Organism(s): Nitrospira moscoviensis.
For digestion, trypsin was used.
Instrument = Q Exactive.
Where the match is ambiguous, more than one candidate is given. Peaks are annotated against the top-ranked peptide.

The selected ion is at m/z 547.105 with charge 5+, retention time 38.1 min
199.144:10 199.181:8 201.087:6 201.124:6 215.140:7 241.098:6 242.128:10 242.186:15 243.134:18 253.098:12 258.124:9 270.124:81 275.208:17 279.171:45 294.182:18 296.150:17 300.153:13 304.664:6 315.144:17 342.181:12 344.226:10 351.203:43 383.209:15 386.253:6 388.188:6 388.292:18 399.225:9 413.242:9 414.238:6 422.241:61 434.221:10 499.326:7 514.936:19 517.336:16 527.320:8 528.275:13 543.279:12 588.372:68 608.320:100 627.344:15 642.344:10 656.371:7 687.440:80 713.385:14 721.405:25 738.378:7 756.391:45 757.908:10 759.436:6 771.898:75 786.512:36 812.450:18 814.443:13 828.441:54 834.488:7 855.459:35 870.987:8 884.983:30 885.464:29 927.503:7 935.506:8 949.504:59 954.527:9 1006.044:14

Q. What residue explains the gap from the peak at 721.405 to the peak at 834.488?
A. The match is leucine or isoleucine (L/I): gap 113.083, residue mass 113.084.

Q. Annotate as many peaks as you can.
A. 294.182 is y(2) +FK | 351.203 is y(3) +G | 422.241 is y(4) +A | 608.320 is y(5) +W | 304.664 is y(5)^2 | 721.405 is y(6) +I | 834.488 is y(7) +L | 386.253 is b(3) +TKR | 771.898 is b(13)^2 | 514.936 is b(13)^3 | 828.441 is b(14)^2 +I | 884.983 is b(15)^2 +L | 949.504 is b(16)^2 +E | 1006.044 is b(17)^2 +L | 296.150 is y(5)-NH3^2 | 315.144 is int(WAG)

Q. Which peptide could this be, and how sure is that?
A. TKRPESLTSREQEILELIWAGFK
Conf.: very high